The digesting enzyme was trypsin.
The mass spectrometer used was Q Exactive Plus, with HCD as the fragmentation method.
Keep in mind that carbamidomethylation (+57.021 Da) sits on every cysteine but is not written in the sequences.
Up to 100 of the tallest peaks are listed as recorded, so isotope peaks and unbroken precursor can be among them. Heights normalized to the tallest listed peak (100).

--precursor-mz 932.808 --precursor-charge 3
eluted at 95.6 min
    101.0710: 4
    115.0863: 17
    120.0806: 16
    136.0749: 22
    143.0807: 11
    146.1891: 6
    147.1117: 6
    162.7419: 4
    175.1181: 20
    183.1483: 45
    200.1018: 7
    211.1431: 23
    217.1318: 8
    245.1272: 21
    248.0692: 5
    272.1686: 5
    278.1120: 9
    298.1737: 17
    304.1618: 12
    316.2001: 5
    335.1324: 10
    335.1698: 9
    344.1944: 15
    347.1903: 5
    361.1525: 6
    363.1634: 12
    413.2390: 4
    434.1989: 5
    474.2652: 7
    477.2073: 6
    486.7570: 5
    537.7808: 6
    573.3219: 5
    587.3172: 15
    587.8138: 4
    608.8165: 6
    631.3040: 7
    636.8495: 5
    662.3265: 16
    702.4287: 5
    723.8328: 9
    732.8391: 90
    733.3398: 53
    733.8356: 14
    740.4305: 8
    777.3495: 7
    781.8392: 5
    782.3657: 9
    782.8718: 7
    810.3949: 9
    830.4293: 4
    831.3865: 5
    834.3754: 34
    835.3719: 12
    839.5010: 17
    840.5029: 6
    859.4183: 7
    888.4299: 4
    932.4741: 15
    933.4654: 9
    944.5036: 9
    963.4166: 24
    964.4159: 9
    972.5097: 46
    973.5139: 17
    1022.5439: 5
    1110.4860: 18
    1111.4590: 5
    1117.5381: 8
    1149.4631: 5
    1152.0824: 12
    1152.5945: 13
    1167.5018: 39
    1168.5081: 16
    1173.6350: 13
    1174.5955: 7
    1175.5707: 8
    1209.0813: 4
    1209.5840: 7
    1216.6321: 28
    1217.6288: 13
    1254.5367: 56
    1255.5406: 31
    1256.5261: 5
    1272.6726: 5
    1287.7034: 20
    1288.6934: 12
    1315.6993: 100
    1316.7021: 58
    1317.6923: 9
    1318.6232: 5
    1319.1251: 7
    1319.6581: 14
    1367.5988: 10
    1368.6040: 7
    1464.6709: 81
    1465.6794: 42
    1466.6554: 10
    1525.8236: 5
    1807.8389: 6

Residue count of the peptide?
It contains 25 residues.

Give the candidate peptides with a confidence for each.
KVGYNADKIPFVPISGFEGDNMIER, confident

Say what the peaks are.
immonium F = 120.0806, immonium Y = 136.0749, y1 = 175.1181, b2-NH3 = 211.1431, internal PF-CO = 217.1318, internal PF = 245.1272, internal YN = 278.1120, internal PIS = 298.1737, y2 = 304.1618, internal GYN = 335.1324, internal PFV = 344.1944, internal VGYN = 434.1989, b9-NH3^2 = 486.7570, b11-NH3^2 = 608.8165, internal PISGFE = 631.3040, y5 = 662.3265, y13-H2O^2 = 723.8328, y13^2 = 732.8391, y13^2 iso1 = 733.3398, y13^2 iso2 = 733.8356, y6 = 777.3495, y14^2 = 782.3657, y14^2 iso1 = 782.8718, y7 = 834.3754, y7 iso1 = 835.3719, b8-NH3 = 859.4183, y8 = 963.4166, y8 iso1 = 964.4159, b9-NH3 = 972.5097, b9-NH3 iso1 = 973.5139, y9 = 1110.4860, y10 = 1167.5018, y10 iso1 = 1168.5081, b11-NH3 = 1216.6321, b11-NH3 iso1 = 1217.6288, y11 = 1254.5367, y11 iso1 = 1255.5406, b12-NH3 = 1315.6993, b12-NH3 iso1 = 1316.7021, y13 = 1464.6709, y13 iso1 = 1465.6794, b14-NH3 = 1525.8236, y16 = 1807.8389

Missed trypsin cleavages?
2, located after K1 and K8.

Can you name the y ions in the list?
y1, y2, y5, y6, y7, y8, y9, y10, y11, y13, y14 and y16.

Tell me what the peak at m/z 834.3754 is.
The ion at m/z 834.3754 is y7, corresponding to the last 7 residues (GDNMIER), charge 1+.

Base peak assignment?
m/z 1315.6993: b12-NH3, the first 12 residues (KVGYNADKIPFV), charge 1+ after loss of ammonia.